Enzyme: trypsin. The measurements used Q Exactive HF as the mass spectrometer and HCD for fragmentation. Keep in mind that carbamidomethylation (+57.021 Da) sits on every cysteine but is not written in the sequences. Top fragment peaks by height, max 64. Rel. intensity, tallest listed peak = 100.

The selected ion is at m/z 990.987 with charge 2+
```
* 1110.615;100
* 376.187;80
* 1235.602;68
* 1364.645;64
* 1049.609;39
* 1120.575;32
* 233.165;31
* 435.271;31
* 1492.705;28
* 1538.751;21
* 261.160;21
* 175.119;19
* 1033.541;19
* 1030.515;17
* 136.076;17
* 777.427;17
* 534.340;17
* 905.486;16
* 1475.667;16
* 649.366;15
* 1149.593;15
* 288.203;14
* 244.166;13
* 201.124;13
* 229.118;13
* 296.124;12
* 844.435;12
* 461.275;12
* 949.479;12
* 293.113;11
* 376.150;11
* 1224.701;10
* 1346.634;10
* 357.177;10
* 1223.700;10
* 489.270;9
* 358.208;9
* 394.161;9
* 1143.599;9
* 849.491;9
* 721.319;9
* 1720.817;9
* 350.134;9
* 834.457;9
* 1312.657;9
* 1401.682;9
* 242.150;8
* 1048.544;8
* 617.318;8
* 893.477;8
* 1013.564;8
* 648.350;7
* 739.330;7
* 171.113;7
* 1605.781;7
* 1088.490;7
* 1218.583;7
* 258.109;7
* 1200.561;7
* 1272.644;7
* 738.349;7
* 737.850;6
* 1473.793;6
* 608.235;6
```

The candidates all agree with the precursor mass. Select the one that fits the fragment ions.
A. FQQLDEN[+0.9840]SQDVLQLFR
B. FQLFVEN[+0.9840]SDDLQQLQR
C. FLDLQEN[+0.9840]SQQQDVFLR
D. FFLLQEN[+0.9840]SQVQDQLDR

Answer: C
Series b and y, matched ions: 2 for A, 2 for B, 17 for C and 2 for D.

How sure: 0.99
Fragment assignments:
376.187: b3
1235.602: y10
1364.645: y11
1120.575: y9
233.165: a2
435.271: y3
1492.705: y12
261.160: b2
175.119: y1
1033.541: y8
777.427: y6
534.340: y4
905.486: y7
1475.667: y12-NH3
649.366: y5
288.203: y2
201.124: internal-LD-CO
229.118: internal-LD
461.275: a4
1346.634: y11-H2O
357.177: internal-DLQ
489.270: b4
1720.817: y14
242.150: internal-LQ
1605.781: y13
1218.583: y10-NH3
258.109: internal-QE
738.349: y12-NH3^2
737.850: y12-H2O^2